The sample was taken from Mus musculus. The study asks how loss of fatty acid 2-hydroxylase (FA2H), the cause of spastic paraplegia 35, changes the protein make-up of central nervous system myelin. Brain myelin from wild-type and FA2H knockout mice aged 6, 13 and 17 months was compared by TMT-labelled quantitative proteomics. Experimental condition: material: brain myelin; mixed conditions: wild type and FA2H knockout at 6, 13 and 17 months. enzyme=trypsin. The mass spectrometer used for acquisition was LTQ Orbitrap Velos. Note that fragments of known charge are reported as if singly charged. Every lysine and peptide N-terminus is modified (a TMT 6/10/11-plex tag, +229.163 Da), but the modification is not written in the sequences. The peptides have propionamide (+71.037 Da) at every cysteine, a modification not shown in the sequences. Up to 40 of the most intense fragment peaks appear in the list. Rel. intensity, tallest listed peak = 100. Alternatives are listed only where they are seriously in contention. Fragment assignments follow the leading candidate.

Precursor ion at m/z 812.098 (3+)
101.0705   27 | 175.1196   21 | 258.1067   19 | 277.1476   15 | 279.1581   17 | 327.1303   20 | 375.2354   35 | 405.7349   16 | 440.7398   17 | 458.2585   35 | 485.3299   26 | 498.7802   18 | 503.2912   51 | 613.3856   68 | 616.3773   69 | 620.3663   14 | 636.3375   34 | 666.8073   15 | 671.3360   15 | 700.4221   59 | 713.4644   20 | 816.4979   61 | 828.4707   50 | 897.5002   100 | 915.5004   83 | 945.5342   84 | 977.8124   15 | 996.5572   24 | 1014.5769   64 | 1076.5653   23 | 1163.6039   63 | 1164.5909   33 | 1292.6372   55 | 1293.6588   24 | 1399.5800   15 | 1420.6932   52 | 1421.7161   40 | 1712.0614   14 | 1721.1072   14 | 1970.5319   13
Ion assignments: [(175.12, "y1 +R"), (375.24, "y3 +SI"), (503.29, "y4 +Q"), (616.38, "y5 +L"), (816.50, "y7 +SL"), (945.53, "y8 +E"), (1076.57, "y9 +M"), (1163.60, "y10 +S"), (1292.64, "y11 +E"), (1420.69, "y12 +Q"), (485.33, "b3 +AIA"), (613.39, "b4 +Q"), (700.42, "b5 +S"), (828.47, "b6 +Q"), (915.50, "b7 +S"), (1014.58, "b8 +V"), (897.50, "b7-H2O"), (996.56, "b8-H2O"), (258.11, "int QE"), (101.07, "immonium Q")]
Best candidate: AIAQSQSVQESMESLLQSIR - 99%
Chemical formula: C99[13C]4H177N28[15N]O36S
Calculated monoisotopic mass: 2433.2736 Da
Explained intensity: 72%
Cleavages seen: 15 of 19
Source protein: Microtubule-actin cross-linking factor 1, isoforms 1/2/3/4 (Macf1, Q9QXZ0)
Protein's organism: Mus musculus
Precursor neutral mass: 2433.272 Da